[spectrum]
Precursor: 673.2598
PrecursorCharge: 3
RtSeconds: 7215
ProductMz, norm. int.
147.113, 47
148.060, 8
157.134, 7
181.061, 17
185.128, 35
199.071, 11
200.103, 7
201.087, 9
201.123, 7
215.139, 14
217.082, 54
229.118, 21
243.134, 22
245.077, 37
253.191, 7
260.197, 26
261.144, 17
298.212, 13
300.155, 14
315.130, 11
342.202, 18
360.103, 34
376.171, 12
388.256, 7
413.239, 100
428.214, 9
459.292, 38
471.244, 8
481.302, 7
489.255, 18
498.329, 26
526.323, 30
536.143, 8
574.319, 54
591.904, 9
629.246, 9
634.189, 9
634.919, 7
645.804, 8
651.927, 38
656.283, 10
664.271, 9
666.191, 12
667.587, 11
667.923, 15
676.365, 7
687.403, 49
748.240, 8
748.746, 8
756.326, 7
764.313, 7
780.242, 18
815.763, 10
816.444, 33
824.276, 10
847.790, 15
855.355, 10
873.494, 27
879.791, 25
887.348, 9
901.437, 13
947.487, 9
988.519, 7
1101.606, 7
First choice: DEDM[Oxidation]AEPDNMEIDAQIK, carrying a calcium ion in place of two protons (+37.947 Da) at an undetermined site - highly likely
What each peak is: 147.113 [y1] | 217.082 [a2] | 245.077 [b2] | 260.197 [y2] | 300.155 [int(IDA)] | 315.130 [int(DAQ)] | 360.103 [b3] | 388.256 [y3] | 428.214 [int(IDAQ)] | 459.292 [y4] | 574.319 [y5] | 591.904 [y15^3+] | 634.919 [y16^3+] | 651.927 [p-64^3+] | 656.283 [y11^2+] | 667.587 [p-17^3+] | 667.923 [p-17^3+ M+1] | 687.403 [y6] | 756.326 [y13^2+] | 816.444 [y7] | 855.355 [y15-64^2+] | 887.348 [y15^2+] | 947.487 [y8]

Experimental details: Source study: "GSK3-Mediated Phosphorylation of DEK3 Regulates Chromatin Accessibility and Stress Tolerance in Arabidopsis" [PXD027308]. Species sampled: Arabidopsis thaliana. The sample: material: seedling nuclei; time: 10 days old; genotype: DEK3-GFP wild type; treatment: GFP immunoprecipitation; extract: anti-GFP pull-down of cross-linked nuclear extract. The proteins were cleaved with trypsin. For these measurements the instrument was Q Exactive and fragmentation was done by HCD.